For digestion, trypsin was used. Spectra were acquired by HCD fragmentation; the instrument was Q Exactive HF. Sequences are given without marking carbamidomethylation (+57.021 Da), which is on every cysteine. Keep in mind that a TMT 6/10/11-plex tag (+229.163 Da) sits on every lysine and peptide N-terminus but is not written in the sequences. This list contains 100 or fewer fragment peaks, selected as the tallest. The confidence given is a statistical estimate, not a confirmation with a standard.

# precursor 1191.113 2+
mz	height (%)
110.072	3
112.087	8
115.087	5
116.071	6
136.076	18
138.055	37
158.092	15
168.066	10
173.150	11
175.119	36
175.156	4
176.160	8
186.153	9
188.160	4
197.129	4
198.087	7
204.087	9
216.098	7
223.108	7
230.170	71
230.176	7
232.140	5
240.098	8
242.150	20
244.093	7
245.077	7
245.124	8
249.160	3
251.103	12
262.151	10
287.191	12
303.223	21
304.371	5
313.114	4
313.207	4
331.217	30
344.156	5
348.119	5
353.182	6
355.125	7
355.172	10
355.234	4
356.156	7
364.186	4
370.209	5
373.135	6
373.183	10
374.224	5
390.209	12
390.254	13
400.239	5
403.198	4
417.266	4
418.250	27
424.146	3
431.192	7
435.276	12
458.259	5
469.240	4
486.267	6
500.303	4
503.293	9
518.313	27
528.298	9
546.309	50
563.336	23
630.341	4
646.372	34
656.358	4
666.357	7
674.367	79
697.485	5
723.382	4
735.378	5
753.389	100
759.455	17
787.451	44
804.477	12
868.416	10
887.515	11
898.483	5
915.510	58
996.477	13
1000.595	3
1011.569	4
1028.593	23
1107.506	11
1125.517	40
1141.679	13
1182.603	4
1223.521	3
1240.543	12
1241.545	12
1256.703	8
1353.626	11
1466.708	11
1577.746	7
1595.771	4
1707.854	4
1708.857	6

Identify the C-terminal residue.
R = arginine.

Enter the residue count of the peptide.
A total of 18 residues.

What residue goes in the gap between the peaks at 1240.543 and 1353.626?
A gap of 113.083 fits leucine or isoleucine (L/I), residue mass 113.084.

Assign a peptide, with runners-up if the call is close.
TSQQLQLIDEQDSYIQSR
Match probability: 99%
Other candidates: none

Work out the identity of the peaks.
112.087 = R-NH3 immonium, 136.076 = Y immonium, 158.092 = y1-NH3, 175.119 = y1, 198.087 = int. SQ-H2O, 216.098 = int. SQ, 223.108 = int. SY-CO, 230.170 = whole tag, 242.150 = int. QL, 244.093 = int. QD, 245.077 = int. DE, 245.124 = y2-NH3, 251.103 = int. SY, 262.151 = y2, 303.223 = a1, 331.217 = b1, 344.156 = int. SQQ, 355.125 = int. DEQ-H2O, 355.234 = int. LQL, 364.186 = int. SYI, 370.209 = int. QQL, 373.135 = int. DEQ, 373.183 = y3-NH3, 390.209 = y3, 390.254 = a2, 400.239 = b2-H2O, 418.250 = b2, 486.267 = y4-NH3, 503.293 = y4, 518.313 = a3, 528.298 = b3-H2O, 546.309 = b3, 646.372 = a4, 656.358 = b4-H2O, 666.357 = y5, 674.367 = b4, 735.378 = y6-H2O, 753.389 = y6, 759.455 = a5, 787.451 = b5, 868.416 = y7, 887.515 = a6, 898.483 = b6-NH3, 915.510 = b6, 996.477 = y8, 1000.595 = a7, 1011.569 = b7-NH3, 1028.593 = b7, 1107.506 = y9-H2O, 1125.517 = y9, 1141.679 = b8, 1182.603 = parent-NH3++, 1223.521 = y10-NH3, 1240.543 = y10, 1241.545 = y10 iso1, 1256.703 = b9, 1353.626 = y11, 1466.708 = y12, 1577.746 = y13-NH3, 1707.854 = y14, 1708.857 = y14 iso1

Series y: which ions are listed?
y1, y2, y3, y4, y5, y6, y7, y8, y9, y10, y11, y12 and y14.

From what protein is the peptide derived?
Syntaxin-5 (STX5, Q13190), residues 252 to 269.

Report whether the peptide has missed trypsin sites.
No missed sites.

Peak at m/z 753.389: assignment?
The annotation at m/z 753.389 is y6, which stands for the last 6 residues (SYIQSR), charge 1+.